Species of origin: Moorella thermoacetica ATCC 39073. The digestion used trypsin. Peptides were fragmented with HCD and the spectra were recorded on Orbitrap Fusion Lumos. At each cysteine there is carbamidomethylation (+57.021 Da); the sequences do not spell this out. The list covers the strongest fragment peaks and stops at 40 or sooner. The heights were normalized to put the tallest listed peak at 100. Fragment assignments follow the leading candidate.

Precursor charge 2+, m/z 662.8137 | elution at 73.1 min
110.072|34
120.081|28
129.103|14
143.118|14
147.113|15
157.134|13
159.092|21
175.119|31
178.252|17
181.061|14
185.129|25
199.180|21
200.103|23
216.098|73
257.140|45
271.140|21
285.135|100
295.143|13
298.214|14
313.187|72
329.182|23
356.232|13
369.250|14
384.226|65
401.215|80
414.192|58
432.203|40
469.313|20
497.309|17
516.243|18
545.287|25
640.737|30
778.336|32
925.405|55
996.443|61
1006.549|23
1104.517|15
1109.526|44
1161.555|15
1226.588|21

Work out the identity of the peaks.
[(401.215, "y3"), (216.098, "b2"), (313.187, "int. QLA"), (996.443, "y8"), (925.405, "y7"), (1109.526, "y9"), (778.336, "y6"), (175.119, "y1"), (120.081, "imm F"), (329.182, "b3"), (516.243, "y4")]

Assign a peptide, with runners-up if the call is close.
SQLAFFDDPER
Probability: 99%

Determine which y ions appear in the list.
y1, y3, y4, y6, y7, y8 and y9.